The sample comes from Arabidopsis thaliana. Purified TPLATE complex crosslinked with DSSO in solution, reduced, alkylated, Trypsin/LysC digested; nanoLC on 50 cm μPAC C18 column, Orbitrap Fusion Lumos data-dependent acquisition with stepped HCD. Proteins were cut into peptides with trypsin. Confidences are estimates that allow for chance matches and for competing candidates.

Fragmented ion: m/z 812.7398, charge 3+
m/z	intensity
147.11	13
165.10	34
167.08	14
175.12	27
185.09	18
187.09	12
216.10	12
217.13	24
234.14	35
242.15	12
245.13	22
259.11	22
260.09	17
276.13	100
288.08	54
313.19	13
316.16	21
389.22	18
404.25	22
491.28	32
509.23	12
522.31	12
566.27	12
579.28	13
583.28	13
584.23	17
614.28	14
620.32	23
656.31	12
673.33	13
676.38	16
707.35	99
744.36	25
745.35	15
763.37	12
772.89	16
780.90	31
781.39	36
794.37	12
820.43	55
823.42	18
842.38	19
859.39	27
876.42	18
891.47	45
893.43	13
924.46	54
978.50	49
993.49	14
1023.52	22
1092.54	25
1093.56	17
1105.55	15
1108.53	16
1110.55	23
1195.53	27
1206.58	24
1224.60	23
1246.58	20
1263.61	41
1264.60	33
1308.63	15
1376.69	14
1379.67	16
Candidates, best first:
- FQLSNTANPSLGNNSALSESGLSK: firm, 99%
Mods: none
Elemental formula: C102H166N30O39
Theoretical neutral mass: 2435.1928 Da
Share of listed intensity explained: 56%
Bond coverage: 16 of 23
Measured neutral mass: 2435.198 Da
Specificity: one end was not made by the enzyme
Fragment annotation: y1+ (147.11); internal PS-H2O (167.08); internal PS (185.09); internal NT (216.10); y2+ (234.14); internal QL (242.15); b2-NH3+ (259.11); b2+ (276.13); b3+ (389.22); y4+ (404.25); y5+ (491.28); internal PSLGNN (583.28); y6+ (620.32); b6-H2O+ (673.33); y7+ (707.35); b7-H2O+ (744.36); b7-NH3+ (745.35); y16++ (780.90); y16++ iso1 (781.39); y8+ (820.43); b8-NH3+ (859.39); b8+ (876.42); y9+ (891.47); y10+ (978.50); y11+ (1092.54); y12+ (1206.58); y13-NH3+ (1246.58); y13+ (1263.61); y14+ (1376.69)